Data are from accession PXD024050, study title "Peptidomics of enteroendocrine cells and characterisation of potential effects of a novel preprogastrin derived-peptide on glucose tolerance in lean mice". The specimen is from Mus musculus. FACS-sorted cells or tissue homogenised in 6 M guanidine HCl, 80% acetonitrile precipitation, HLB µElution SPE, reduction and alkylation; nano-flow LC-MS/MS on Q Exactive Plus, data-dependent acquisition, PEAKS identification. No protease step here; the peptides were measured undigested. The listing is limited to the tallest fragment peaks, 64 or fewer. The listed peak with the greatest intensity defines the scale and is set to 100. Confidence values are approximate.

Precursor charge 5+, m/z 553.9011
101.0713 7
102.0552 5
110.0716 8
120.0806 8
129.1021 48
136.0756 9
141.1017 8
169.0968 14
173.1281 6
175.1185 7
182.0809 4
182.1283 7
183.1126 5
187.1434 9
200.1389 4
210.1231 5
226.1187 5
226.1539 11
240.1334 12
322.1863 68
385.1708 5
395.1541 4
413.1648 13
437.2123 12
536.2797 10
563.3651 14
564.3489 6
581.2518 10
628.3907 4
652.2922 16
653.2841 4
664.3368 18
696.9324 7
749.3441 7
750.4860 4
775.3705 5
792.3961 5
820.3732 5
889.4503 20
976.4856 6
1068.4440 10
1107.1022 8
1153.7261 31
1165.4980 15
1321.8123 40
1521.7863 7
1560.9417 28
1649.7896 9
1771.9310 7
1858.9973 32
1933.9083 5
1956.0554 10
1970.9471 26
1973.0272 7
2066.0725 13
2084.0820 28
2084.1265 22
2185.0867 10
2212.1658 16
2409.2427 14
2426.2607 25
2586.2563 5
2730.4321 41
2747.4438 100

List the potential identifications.
QVKPKTISEEERKVHSPQQVDFR [0.99]

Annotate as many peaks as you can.
175.1185  y1
322.1863  y2
437.2123  y3
536.2797  y4
664.3368  y5
792.3961  y6
889.4503  y7
976.4856  y8
1970.9471  y16
2185.0867  y18
775.3705  y6-NH3
210.1231  b2-H2O
563.3651  b5-H2O
564.3489  b5-NH3
1858.9973  b16-H2O
1956.0554  b17-H2O
2084.1265  b18-H2O
2212.1658  b19-H2O
2426.2607  b21-H2O
101.0713  a1
200.1389  a2
226.1187  int(PQ)
226.1539  int(KP)
102.0552  immonium E
110.0716  immonium H
120.0806  immonium F

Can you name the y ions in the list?
y1, y2, y3, y4, y5, y6, y7, y8, y16 and y18.